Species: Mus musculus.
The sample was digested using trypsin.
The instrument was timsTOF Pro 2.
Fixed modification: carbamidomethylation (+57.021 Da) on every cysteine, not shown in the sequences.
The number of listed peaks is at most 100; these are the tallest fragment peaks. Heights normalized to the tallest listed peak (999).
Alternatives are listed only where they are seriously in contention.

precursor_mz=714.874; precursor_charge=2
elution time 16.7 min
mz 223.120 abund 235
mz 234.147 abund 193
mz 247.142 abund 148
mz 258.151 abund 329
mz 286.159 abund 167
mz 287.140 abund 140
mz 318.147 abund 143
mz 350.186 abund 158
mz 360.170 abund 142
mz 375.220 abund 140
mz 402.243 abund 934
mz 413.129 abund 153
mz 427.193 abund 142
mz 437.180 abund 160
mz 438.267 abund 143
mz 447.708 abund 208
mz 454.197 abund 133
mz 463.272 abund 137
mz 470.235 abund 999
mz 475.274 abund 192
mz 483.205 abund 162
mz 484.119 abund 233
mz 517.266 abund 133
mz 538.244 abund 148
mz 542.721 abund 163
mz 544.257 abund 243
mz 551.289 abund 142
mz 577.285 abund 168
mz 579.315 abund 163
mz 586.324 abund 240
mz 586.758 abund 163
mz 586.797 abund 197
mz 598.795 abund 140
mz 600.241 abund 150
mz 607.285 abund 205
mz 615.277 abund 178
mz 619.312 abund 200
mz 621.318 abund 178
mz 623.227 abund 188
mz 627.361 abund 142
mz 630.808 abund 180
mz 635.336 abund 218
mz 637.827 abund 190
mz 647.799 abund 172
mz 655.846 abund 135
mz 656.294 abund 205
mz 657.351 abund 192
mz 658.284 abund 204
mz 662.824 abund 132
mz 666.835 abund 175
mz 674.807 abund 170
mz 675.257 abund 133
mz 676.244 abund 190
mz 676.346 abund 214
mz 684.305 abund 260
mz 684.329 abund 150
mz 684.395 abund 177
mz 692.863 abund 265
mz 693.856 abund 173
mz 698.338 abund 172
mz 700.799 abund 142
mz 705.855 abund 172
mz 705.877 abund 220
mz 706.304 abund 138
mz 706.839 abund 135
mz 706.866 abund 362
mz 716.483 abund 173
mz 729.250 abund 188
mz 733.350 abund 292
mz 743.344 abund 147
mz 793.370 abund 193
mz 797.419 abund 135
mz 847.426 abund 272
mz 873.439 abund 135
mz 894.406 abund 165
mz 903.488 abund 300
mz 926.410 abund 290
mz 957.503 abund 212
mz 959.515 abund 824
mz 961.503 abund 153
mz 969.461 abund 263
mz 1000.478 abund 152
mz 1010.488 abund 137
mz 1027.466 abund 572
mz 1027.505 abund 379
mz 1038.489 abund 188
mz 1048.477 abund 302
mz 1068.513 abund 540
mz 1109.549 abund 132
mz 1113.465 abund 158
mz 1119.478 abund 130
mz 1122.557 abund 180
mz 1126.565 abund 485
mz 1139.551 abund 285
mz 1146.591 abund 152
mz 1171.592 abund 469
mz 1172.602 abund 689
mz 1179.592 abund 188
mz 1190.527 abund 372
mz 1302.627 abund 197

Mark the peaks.
y3 +VQR (402.243); y4 +D (517.266); y6 +SE (733.350); y8 +LI (959.515); y10 +PD (1171.592); b2 +TR (258.151); b4 +PD (470.235); b9 (1027.505); b10 +V (1126.565); y10-H2O^2 (577.285); y11-NH3^2 (655.846); b9-NH3 (1010.488); b10-NH3 (1109.549); b11-NH3^2 (619.312); precursor-H2O^2 (705.877)

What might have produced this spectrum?
TRPDLISEDVQR
Confidence in the match: 99%
Not ruled out: none close

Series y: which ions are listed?
y3, y4, y6, y8 and y10.

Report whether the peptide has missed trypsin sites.
No missed cleavages.